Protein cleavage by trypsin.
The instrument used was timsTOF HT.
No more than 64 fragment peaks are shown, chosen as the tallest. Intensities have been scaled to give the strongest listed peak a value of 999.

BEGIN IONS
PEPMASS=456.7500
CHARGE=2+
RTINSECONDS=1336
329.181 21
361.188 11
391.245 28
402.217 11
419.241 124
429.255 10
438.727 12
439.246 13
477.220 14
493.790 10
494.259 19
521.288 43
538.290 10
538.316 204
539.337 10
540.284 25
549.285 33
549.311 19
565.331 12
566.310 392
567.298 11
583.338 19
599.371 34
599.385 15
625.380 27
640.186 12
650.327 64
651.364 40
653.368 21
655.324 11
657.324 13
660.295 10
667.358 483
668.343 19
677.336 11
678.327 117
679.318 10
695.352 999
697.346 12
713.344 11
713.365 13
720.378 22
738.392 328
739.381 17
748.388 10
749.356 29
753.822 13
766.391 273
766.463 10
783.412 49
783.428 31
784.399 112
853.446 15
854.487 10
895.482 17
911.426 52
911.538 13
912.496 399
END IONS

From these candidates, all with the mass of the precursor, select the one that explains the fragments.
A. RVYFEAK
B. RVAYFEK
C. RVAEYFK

It is A, RVYFEAK.

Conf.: 99%
Assigned peaks: y3-H2O (329.18); a3 (391.25); b3-NH3 (402.22); b3 (419.24); y4 (494.26); a4 (538.32); b4-NH3 (549.29); b4 (566.31); y5 (657.32); a5 (667.36); b5-H2O (677.34); b5-NH3 (678.33); b5 (695.35); a6 (738.39); b6-NH3 (749.36); b6 (766.39); precursor (912.50)